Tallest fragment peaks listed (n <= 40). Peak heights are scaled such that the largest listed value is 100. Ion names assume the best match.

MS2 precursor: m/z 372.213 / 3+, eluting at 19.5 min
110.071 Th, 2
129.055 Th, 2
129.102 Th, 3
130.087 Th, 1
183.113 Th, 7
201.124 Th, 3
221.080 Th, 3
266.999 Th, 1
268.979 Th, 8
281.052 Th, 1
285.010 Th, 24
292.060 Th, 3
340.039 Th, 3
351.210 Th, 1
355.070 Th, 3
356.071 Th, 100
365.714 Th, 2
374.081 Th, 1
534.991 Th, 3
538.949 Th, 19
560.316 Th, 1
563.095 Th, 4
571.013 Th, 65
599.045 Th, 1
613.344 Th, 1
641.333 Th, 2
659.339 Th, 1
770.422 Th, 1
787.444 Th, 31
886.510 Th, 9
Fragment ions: y4 = 560.32, y6++ = 365.71, y7 = 787.44, y8 = 886.51, y1-H2O = 129.10, y1-NH3 = 130.09, y7-NH3 = 770.42, a2 = 201.12
Candidates, best first:
1. EVVGAVRQEK [probable]
PTMs: none
Chemical formula: C47H83N15O16
Calculated monoisotopic mass: 1113.6142 Da
Explained intensity: 17%
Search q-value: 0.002
Order taken from the database: E1-V2, A5-V6, R7-K10

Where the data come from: Organism of origin: Homo sapiens. Recorded for this sample: material: primary tumor tissue (colon); clinical group: colorectal adenocarcinoma; extract: HLA class I peptides (W6/32 immunoprecipitation). The peptides were not produced by a protease digestion step. Instrument | Orbitrap Ascend.